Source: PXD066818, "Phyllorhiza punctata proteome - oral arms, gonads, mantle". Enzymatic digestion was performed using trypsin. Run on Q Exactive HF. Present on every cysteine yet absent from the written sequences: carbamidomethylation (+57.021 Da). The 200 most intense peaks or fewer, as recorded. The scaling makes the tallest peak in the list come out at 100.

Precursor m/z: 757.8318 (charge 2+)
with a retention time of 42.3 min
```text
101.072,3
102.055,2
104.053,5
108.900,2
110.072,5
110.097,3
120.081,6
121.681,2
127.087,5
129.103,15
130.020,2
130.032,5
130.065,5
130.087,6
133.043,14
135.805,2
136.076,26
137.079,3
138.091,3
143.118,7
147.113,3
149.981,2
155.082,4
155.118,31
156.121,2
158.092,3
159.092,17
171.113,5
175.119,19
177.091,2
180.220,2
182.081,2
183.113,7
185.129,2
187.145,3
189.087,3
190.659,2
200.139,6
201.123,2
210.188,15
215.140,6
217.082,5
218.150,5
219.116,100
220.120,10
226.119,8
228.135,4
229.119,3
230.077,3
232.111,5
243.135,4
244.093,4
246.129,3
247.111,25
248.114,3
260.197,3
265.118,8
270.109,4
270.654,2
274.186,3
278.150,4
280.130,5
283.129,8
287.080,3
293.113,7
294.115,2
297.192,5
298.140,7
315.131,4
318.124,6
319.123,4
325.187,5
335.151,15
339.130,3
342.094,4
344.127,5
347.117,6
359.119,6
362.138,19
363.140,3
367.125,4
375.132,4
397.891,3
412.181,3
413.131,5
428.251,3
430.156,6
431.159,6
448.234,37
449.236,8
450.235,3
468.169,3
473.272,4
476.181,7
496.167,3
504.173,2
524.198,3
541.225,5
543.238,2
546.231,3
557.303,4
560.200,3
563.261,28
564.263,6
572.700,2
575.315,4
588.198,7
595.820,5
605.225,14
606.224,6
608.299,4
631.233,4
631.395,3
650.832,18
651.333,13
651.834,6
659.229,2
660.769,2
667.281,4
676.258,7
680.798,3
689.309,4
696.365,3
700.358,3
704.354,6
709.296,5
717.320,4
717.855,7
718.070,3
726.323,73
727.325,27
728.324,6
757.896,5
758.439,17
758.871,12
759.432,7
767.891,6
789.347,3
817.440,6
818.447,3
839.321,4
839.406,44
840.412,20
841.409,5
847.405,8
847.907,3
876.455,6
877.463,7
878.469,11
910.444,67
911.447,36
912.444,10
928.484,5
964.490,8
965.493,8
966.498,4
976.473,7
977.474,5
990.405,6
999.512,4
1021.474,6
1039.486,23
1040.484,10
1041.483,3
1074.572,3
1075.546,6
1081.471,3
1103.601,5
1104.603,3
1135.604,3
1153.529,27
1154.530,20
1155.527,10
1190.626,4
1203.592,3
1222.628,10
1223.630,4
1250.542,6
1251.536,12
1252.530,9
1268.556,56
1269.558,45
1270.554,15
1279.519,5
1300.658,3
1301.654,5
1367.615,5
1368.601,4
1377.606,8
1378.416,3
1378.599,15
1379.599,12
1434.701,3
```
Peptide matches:
* M[Oxidation]VDNEAIYDICR, 75%
* M[Oxidation]VDNEALYDICR, 25%
Mass alone cannot separate the I and L versions.
Fragment matches (top candidate): 102.055 Imm-E, 104.053 Imm-M, 133.043 Imm-C(cam), 136.076 Imm-Y, 137.079 Imm-Y iso1, 158.092 y1-NH3, 175.119 y1, 183.113 b2-CH4SO, 185.129 internal-AI, 201.123 internal-DI-CO, 219.116 a2, 220.120 a2 iso1, 229.119 internal-DI, 230.077 internal-DN, 244.093 internal-NE, 247.111 b2, 248.114 b2 iso1, 298.140 b3-CH4SO, 315.131 internal-NEA, 318.124 y2-NH3, 335.151 y2, 344.127 b3-H2O, 359.119 internal-DNE, 362.138 b3, 363.140 b3 iso1, 412.181 b4-CH4SO, 430.156 internal-DNEA, 448.234 y3, 449.236 y3 iso1, 476.181 b4, 541.225 b5-CH4SO, 546.231 y4-NH3, 563.261 y4, 564.263 y4 iso1, 588.198 b5-NH3, 605.225 b5, 606.224 b5 iso1, 659.229 b6-NH3, 676.258 b6, 709.296 y5-NH3, 726.323 y5, 727.325 y5 iso1, 728.324 y5 iso2, 789.347 b7, 839.406 y6, 840.412 y6 iso1, 841.409 y6 iso2, 910.444 y7, 911.447 y7 iso1, 912.444 y7 iso2, 1021.474 y8-H2O, 1039.486 y8, 1040.484 y8 iso1, 1041.483 y8 iso2, 1153.529 y9, 1154.530 y9 iso1, 1155.527 y9 iso2, 1250.542 y10-H2O, 1251.536 y10-NH3, 1252.530 y10-NH3 iso1, 1268.556 y10, 1269.558 y10 iso1, 1270.554 y10 iso2, 1367.615 y11